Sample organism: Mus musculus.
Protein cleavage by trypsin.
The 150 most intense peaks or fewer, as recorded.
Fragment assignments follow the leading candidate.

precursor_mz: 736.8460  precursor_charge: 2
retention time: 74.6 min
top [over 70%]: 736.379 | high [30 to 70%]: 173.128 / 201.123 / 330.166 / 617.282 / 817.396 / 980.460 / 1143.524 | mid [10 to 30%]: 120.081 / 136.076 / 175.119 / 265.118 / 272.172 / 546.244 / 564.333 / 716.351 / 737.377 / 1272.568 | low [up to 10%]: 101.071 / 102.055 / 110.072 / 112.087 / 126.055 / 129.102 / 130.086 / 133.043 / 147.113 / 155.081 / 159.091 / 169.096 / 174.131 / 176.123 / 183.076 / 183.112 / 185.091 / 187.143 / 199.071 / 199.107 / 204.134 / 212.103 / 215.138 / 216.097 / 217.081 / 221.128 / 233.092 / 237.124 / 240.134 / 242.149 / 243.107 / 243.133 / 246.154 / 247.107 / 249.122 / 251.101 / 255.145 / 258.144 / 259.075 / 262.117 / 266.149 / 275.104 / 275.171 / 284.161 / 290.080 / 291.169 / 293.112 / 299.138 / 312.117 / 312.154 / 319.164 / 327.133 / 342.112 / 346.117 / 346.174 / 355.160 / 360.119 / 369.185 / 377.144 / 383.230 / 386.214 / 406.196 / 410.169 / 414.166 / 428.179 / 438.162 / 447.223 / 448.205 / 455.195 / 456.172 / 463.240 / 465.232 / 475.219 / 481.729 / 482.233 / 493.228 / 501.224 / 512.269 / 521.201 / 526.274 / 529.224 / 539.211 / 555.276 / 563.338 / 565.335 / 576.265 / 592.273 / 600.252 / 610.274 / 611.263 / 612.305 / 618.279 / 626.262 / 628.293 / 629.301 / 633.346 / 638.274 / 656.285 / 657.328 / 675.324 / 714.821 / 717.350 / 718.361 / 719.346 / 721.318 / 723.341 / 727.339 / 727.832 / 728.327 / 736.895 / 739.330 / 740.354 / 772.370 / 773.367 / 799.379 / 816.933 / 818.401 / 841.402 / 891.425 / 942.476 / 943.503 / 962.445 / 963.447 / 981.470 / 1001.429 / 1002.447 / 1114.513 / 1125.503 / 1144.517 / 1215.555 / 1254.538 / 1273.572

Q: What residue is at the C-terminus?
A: Arginine [R].

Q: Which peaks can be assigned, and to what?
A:
y7 817.396
y8 980.460
a2 173.128
b2 201.123
y5 617.282
b3 330.166
y9 1143.524
y6 716.351
Y immonium 136.076
y4 546.244
y10 1272.568
int(YT) 265.118
y1 175.119
y2 272.172
y8 isotope 981.470
y7 isotope 818.401
int(EY) 293.112
y3 386.214
int(YY-CO) 299.138
y2-NH3 255.145
b4 493.228
int(YT-H2O) 247.107
b3-H2O 312.154
int(LE) 243.133
y3-NH3 369.185
a4 465.232
y10 isotope 1273.572
int(YYT-H2O) 410.169
E immonium 102.055
int(YY) 327.133
int(LE-CO) 215.138
y6 isotope 717.350
precursor-H2O++ 727.832
b4-H2O 475.219
y4-NH3 529.224
C(cam) immonium 133.043
y8-H2O++ 481.729
y8-H2O 962.445
int(YYT) 428.179
b2-H2O 183.112
b6-H2O 739.330
int(LEY) 406.196
y9-H2O 1125.503
int(NP) 212.103
a2 isotope 174.131
int(AC[+57.0215]N) 346.117
R-NH3 immonium 112.087
y5-NH3 600.252
int(EY-H2O) 275.104
y8-H2O isotope 963.447
y8-H2O++ isotope 482.233
int(YT-CO) 237.124
y1 isotope 176.123
int(EYY-H2O) 438.162
int(EYY) 456.172

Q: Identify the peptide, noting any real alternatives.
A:
  SLEYYTVAC[+57.0215]NPR (prob. 0.99)

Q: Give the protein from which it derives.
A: Eosinophil cationic protein 2 (Ear2, P97425), residues 126 to 137 (not unique: other genes encoding it, 2).

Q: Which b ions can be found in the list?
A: b2, b3 and b4.

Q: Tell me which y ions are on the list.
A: y1, y2, y3, y4, y5, y6, y7, y8, y9 and y10.